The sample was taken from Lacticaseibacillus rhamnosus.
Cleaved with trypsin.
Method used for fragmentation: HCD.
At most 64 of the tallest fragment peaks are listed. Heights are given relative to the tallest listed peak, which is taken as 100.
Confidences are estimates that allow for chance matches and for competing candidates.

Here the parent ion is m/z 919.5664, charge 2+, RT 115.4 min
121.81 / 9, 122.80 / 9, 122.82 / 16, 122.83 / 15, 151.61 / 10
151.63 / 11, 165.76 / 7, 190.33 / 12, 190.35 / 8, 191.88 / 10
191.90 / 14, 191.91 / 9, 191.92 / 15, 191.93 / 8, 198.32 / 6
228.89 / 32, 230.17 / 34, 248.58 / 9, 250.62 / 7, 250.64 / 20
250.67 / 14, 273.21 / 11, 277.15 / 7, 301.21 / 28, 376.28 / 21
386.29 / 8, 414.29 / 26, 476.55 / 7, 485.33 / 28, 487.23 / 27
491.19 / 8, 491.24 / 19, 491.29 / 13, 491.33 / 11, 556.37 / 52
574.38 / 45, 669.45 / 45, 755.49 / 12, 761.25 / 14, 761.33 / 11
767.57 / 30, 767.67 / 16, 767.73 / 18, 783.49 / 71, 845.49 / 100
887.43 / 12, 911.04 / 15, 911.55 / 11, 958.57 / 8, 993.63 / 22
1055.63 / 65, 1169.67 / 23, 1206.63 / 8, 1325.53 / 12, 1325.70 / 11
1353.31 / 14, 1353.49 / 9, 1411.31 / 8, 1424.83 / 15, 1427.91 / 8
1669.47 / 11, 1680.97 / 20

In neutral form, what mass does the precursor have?
From (m/z − 1.00728) × 2 we get 1837.118 Da.

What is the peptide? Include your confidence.
[TMT6plex]-AIAALNPLPSSPTK[TMT6plex] [99%]

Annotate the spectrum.
whole tag: 230.17
a1: 273.21
b1: 301.21
y1: 376.28
a2: 386.29
b2: 414.29
b3: 485.33
b4: 556.37
y3: 574.38
b5: 669.45
a6: 755.49
b6: 783.49
y6: 845.49
y7: 958.57
b8: 993.63
y8: 1055.63
y9: 1169.67
y12: 1424.83

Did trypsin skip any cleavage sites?
Missed cleavages: none.

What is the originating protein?
Polyprenyl synthetase family protein (E6L36_03870, A0A508Z010), residues 294 to 307.

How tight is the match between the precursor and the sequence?
The calculated m/z equals 919.5612; accordingly, the error equals +5.6 ppm.

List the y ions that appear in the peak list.
y1, y3, y6, y7, y8, y9 and y12.